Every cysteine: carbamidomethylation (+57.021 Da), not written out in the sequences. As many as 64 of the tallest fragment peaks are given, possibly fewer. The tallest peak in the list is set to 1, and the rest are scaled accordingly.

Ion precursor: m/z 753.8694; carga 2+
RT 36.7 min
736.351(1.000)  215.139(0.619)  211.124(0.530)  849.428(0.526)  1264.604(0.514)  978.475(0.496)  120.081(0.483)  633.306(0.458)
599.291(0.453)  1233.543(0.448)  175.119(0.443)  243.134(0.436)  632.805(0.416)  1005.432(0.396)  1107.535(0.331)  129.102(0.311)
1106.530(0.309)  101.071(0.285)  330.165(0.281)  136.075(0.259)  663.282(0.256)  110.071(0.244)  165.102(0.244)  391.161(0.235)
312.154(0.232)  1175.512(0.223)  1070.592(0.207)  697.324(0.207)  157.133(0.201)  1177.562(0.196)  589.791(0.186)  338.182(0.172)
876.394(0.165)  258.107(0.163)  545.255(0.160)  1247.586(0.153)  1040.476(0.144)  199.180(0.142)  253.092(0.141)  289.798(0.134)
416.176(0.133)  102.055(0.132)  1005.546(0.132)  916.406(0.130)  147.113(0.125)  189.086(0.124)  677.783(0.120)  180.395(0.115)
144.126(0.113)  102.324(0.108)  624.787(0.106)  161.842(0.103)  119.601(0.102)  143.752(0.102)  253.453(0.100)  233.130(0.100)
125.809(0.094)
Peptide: LESAQEIHNFYR - 99%
Mods: none
Elemental formula: C67H99N19O21
Theoretical neutral mass: 1505.7263 Da
Error: -1.4 ppm
Explained intensity: 62%
Protein: Spectrin alpha chain, non-erythrocytic 1-like (LOC116308157, A0A6P8J9G7)
Precursor neutral mass: 1505.724 Da
Fragment ions:
736.351 y5
215.139 a2
849.428 y6
1264.604 y10
978.475 y7
120.081 imm(F)
633.306 y10++ iso1
599.291 y4
175.119 y1
243.134 b2
632.805 y10++
1107.535 y8 iso1
1106.530 y8
101.071 imm(Q)
330.165 b3
136.075 imm(Y)
110.071 imm(H)
312.154 b3-H2O
697.324 y11++
1177.562 y9
338.182 y2
258.107 int QE
545.255 y8-NH3++
1247.586 y10-NH3
416.176 int ESAQ
102.055 imm(E)

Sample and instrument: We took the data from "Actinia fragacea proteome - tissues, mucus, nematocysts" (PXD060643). In terms of species, the sample is from Actinia fragacea. Proteolysis: trypsin. The data come from Q Exactive HF.